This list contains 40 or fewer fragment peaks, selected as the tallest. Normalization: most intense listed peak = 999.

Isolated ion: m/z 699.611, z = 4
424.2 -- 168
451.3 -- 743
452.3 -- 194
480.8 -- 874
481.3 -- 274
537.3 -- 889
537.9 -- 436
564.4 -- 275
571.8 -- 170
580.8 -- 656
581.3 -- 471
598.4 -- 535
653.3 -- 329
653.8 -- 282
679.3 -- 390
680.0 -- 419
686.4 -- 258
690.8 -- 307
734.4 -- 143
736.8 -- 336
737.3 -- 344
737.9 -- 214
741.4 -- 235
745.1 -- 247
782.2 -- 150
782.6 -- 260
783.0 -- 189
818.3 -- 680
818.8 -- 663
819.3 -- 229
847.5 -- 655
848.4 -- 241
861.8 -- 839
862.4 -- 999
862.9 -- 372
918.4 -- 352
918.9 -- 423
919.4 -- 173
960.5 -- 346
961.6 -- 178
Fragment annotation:
* 861.8 = y12²⁺
* 451.3 = y1
* 818.3 = y11²⁺
* 847.5 = b6
* 598.4 = y2
* 918.9 = y13²⁺
* 960.5 = b7
* 737.3 = y10²⁺
* 848.4 = b6 M+1
* 452.3 = y1 M+1
* 783.0 = b13-H2O²⁺
* 961.6 = b7 M+1
* 424.2 = b6²⁺
* 734.4 = b5
Ranking:
1) [TMTpro]-LSDGGLLLSYDGSSYTTYM[Oxidation]K[TMTpro] | 99%
PTMs: a TMTpro tag on the N-terminus, oxidation on M19 and a TMTpro tag on K20; Calculated mass: 2794.4232 Da; Bonds covered: 8 of 19; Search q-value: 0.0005; Protein match: Acetyl-CoA carboxylase 1 (ACACA, Q13085); Order not fixed by the main ion series: L1-G5, D11-Y18

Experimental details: Sample organism: Homo sapiens. Sample conditions: strain: Ramos; material: cells; extract: streptavidin enrichment of probe-labelled proteins (protein-directed ABPP); method: TMT multiplex, MS3, Orbitrap; multiplexed conditions: DMSO or competitors FWG-1A, FWG-1B, FWG-2A, FWG-2B (50 µM, 3 h) followed by alkyne probes FWG-3A, FWG-3B, FWG-4A, FWG-4B (10 µM, 1 h); fraction: 08. Protein digestion was performed with trypsin. The fragmentation method was CID. Fragment m/z values are accurate only to about 0.5.